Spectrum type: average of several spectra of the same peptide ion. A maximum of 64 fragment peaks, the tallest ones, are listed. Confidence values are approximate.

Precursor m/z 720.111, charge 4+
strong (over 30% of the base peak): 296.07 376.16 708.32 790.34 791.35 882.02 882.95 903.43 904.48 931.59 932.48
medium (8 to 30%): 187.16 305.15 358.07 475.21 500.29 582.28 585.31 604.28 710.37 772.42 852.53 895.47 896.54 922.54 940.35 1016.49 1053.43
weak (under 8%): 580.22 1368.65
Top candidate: ASHVALEC[+57.0215]ALQSHPNM[+15.9949]VILGEEVAASK (confidence 0.90)
PTMs: carbamidomethylation on C8 and oxidation on M16
Elemental formula: C122H201N35O41S2
Theoretical neutral mass: 2876.4161 Da
Share of listed intensity explained: 74%
Cleavages seen: 10 of 26
Fragment assignments: 305.15 [y3 +ASK], 376.16 [y4 +A], 475.21 [y5 +V], 604.28 [y6 +E], 790.34 [y8 +GE], 903.43 [y9 +L], 1016.49 [y10 +I], 296.07 [b3 +ASH], 708.32 [b7], 882.02 [b16++], 931.59 [b17++ +V], 358.07 [y4-H2O], 772.42 [y8-H2O], 922.54 [b17-H2O++], 791.35 [y8 iso1], 904.48 [y9 iso1]

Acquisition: organism=Zea mays. Note that fragmentation was by HCD. The fragment scans are low resolution (about ±0.5 m/z).